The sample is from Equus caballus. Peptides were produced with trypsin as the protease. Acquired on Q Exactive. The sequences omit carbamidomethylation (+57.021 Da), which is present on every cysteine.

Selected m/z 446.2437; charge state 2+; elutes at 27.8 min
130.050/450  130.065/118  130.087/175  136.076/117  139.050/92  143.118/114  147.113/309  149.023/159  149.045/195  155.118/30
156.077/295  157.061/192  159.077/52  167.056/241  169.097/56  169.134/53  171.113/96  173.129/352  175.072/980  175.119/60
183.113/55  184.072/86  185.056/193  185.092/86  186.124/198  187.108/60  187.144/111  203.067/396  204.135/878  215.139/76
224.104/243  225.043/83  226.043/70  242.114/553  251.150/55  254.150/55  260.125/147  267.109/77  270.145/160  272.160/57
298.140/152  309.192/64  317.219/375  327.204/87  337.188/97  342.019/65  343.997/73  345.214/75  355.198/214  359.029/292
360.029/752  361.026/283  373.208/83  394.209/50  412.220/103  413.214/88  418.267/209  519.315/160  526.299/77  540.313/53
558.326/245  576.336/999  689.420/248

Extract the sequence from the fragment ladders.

Taking the precursor at m/z 446.2437 with its charge of 2+, we get a neutral mass of 890.473 Da.

The y-ion series, read from the C-terminus, with a start of 19.018 (water plus a proton):
y1 147.113: +128.095 = K
y2 204.135: +57.022 = G
y3 317.219: +113.084 = L/I
y4 418.267: +101.048 = T
y5 519.315: +101.048 = T
y6 576.336: +57.021 = G
y7 689.420: +113.084 = L/I
Step from the final y ion to the whole peptide (MH+): 202.06 = possibly A + M, or D + S (order not shown)

Combined: [202.06]LGTTLGK. These steps give only the mass of each gap. L is written for L/I.

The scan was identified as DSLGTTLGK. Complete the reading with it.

The gap of 202.06 is DS, calculated 202.059.
Peptide mass: 890.471 Da (calculated).

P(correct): 99%
Matched peaks:
* 147.113 = y(1)
* 204.135 = y(2)
* 317.219 = y(3)
* 418.267 = y(4)
* 519.315 = y(5)
* 576.336 = y(6)
* 689.420 = y(7)
* 345.214 = y(7)++
* 203.067 = b(2)
* 130.087 = y(1)-NH3
* 186.124 = y(2)-H2O
* 187.108 = y(2)-NH3
* 558.326 = y(6)-H2O
* 185.056 = b(2)-H2O
* 298.140 = b(3)-H2O
* 175.072 = a(2)
* 143.118 = internal-LG-CO
* 159.077 = internal-GT
* 171.113 = internal-LG
* 187.144 = internal-TL-CO
* 215.139 = internal-TL
* 242.114 = internal-GTT-H2O
* 254.150 = internal-LGT-H2O
* 260.125 = internal-GTT
* 272.160 = internal-LGT
* 373.208 = internal-LGTT